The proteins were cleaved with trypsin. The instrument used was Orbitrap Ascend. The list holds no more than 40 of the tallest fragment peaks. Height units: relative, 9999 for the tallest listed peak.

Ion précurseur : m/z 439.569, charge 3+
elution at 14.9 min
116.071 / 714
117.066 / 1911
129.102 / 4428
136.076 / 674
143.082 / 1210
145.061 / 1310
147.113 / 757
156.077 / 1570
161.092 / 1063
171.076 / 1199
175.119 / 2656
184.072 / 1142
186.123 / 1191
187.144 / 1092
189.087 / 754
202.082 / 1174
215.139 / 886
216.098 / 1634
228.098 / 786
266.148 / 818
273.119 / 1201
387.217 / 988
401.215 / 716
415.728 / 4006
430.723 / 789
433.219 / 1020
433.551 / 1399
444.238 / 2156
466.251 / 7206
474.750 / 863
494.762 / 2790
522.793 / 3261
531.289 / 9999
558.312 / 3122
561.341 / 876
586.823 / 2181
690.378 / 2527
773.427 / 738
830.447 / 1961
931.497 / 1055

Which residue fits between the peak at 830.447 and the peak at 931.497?
The separation is 101.050, consistent with threonine (T) at residue mass 101.048.

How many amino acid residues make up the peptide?
Length: 14 residues.

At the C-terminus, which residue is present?
The residue is arginine (R).

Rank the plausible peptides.
(+57.02)-SGALTGGGKPTTGR (confidence 0.85)

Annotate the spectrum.
a1 at 117.066; b1 at 145.061; y1 at 175.119; b2-H2O at 184.072; int. GK at 186.123; int. LT-CO at 187.144; b2 at 202.082; int. LT at 215.139; int. TGG at 216.098; y5++ at 266.148; b3 at 273.119; y8++ at 387.217; y9++ at 415.728; y10++ at 466.251; y11++ at 522.793; y5 at 531.289; y12++ at 558.312; y13++ at 586.823; y8 at 773.427; y9 at 830.447; y10 at 931.497

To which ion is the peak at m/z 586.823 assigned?
The peak at m/z 586.823 belongs to y13++, i.e. the last 13 residues (GALTGGGKPTTGR), charge 2+.

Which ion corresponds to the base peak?
The ion y5 gives the peak at m/z 531.289; it corresponds to the last 5 residues (PTTGR), charge 1+.

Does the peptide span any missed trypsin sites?
There are none.

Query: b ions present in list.
b1, b2 and b3.